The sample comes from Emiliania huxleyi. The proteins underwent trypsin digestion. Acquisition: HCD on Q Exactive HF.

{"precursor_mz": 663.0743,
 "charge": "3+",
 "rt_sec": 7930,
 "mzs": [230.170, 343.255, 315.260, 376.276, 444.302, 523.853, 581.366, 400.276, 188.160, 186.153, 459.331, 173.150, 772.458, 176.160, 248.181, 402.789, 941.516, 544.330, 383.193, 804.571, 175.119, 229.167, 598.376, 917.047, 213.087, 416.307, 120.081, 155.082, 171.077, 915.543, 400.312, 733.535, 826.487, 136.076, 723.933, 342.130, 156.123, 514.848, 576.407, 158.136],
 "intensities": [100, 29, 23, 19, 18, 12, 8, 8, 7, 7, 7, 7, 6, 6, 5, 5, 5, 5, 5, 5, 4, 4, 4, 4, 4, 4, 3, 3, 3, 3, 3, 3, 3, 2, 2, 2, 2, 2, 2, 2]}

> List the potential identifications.
[TMT6plex]-ITPGIDDEIAK[TMT6plex]K[TMT6plex]
ID confidence: near certain
Other candidates: nothing close

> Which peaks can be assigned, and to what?
155.082 = PG internal; 230.170 = cleaved tag; 315.260 = a1; 343.255 = b1; 376.276 = y1; 383.193 = PGID internal; 402.789 = y3^2; 416.307 = a2; 444.302 = b2; 459.331 = y4^2; 514.848 = y5-H2O^2; 523.853 = y5^2; 581.366 = y6^2; 598.376 = b4; 723.933 = y9^2; 733.535 = y2; 772.458 = y10^2; 804.571 = y3; 826.487 = b6; 941.516 = b7

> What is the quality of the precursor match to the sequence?
The expected m/z is 663.0729, making the error +2.1 ppm.